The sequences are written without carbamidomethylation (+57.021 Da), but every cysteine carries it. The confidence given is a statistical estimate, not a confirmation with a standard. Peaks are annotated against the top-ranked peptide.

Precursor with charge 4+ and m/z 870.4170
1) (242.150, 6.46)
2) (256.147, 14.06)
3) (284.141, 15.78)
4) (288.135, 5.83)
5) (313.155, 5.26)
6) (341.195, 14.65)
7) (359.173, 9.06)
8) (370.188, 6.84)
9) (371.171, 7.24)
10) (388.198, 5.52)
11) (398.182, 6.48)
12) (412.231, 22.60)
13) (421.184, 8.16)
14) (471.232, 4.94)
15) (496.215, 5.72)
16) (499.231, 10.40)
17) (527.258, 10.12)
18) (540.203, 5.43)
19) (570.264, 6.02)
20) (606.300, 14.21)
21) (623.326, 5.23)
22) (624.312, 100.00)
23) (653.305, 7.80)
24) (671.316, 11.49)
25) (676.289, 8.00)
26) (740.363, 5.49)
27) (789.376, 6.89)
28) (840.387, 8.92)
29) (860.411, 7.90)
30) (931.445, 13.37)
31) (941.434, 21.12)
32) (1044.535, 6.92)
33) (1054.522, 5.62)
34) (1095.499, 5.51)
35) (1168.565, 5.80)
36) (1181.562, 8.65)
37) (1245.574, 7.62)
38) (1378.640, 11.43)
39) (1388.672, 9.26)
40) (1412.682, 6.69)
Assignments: internal AGL (242.150) | internal PW-CO (256.147) | internal PW (284.141) | internal TW (288.135) | y3 (341.195) | internal WTA (359.173) | internal PWS (371.171) | b4-H2O (398.182) | y4 (412.231) | internal PN(deam)AH (421.184) | b5-H2O (499.231) | y5 (527.258) | b6-H2O (570.264) | y6 (624.312) | b7-H2O (671.316) | y8 (840.387) | y9 (941.434) | y10 (1054.522) | y11 (1168.565) | y25-NH3++ (1245.574) | y13 (1412.682)
First choice: AGTWTATPWSGAGLAVHTGEDPFNITTDPN(deam)AHGK
Match confidence: 0.45
Also possible: AGTWTATPWSGAGIAVHTGEDPFNITTDPN(deam)AHGK (0.45)
I/L variants: identical fragment masses.
Observed mass: 3477.639 Da

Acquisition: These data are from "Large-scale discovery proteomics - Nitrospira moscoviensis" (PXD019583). Taxon: Nitrospira moscoviensis. Experimental condition: strain: M-1; genome: NZ_CP011801.1; material: cells; medium: NOB mineral salts medium with nitrite; setting: membrane bioreactor, steady state; extract: membrane protein fraction (DDM solubilised). Proteins were subjected to digestion with trypsin. The instrument was Q Exactive.